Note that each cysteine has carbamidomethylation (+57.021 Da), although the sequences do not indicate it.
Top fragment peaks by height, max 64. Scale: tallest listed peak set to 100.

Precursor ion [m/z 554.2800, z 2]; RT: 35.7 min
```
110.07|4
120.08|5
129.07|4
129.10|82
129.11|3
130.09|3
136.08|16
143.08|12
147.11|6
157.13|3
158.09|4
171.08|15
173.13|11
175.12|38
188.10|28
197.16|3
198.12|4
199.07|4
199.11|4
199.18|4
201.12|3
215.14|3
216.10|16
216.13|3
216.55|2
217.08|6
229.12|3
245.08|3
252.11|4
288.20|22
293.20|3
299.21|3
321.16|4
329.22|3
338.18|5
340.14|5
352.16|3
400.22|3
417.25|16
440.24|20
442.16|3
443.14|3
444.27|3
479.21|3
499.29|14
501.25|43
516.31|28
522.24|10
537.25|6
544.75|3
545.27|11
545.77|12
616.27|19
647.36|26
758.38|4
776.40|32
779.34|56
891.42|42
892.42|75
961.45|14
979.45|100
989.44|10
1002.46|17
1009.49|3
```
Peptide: KSIYDYYR (prob. 0.99)
PTMs: none
Formula: C52H74N12O15
Theoretical neutral mass: 1106.5397 Da
Precursor error: +5.2 ppm
Protein match: 2-Hydroxyacid oxidase 1 (HAO1, Q9UJM8)
Taxon: Homo sapiens
Order taken from the database: none
Peak identities: 175.12 = y1 | 338.18 = y2 | 501.25 = y3 | 616.27 = y4 | 779.34 = y5 | 892.42 = y6 | 979.45 = y7 | 216.13 = b2 | 329.22 = b3 | 158.09 = y1-NH3 | 321.16 = y2-NH3 | 961.45 = y7-H2O | 198.12 = b2-H2O | 199.11 = b2-NH3 | 545.27 = parent-H2O^2+ | 173.13 = SI-CO internal | 201.12 = SI internal | 442.16 = YDY internal | 479.21 = SIYD internal | 129.11 = immonium R | 136.08 = immonium Y | 545.77 = parent-H2O^2+ isotope

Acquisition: In terms of species, the sample is from Homo sapiens. Fragmentation type: HCD.